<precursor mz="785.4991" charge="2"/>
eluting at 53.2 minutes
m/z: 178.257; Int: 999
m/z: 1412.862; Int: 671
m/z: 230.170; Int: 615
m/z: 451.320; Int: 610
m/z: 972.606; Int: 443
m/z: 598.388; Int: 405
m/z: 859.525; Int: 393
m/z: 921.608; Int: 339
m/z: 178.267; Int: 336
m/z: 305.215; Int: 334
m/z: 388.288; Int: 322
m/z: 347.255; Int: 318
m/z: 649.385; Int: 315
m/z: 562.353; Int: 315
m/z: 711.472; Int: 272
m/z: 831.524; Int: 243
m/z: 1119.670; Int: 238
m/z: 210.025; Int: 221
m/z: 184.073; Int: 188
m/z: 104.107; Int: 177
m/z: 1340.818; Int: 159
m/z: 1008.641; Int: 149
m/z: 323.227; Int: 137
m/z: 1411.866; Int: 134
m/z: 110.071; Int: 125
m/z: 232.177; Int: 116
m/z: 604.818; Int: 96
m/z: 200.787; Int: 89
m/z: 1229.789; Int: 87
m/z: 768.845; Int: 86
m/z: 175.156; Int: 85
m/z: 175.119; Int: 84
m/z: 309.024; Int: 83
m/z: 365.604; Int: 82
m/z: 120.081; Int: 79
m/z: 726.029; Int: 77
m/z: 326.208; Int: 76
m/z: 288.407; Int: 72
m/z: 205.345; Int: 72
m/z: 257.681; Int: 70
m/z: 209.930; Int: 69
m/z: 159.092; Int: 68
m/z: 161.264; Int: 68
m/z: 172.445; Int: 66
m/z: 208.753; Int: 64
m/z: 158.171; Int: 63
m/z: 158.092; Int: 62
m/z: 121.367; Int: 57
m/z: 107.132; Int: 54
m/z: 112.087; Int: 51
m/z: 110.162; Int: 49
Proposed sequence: K[+304.2071]ESPLLFK[+304.2071]
Match probability: 55%
Also possible: [+304.2071]-KESPLLFK[+304.2071] 10%
The fragments leave the site open.
Precursor neutral mass: 1568.984 Da
Ions assigned, assuming the first:
imm(F)	120.081
tag ion	305.215
y1	451.320
b2	562.353
y2	598.388
b3	649.385
y3	711.472
a5	831.524
b5	859.525
y5	921.608
b6	972.606
y6	1008.641
b7	1119.670

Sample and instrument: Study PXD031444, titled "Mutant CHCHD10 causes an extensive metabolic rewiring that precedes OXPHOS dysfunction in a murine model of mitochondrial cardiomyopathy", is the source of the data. Sample origin: Mus musculus. Digested with trypsin. Spectra from Orbitrap Fusion Lumos, fragmentation method HCD.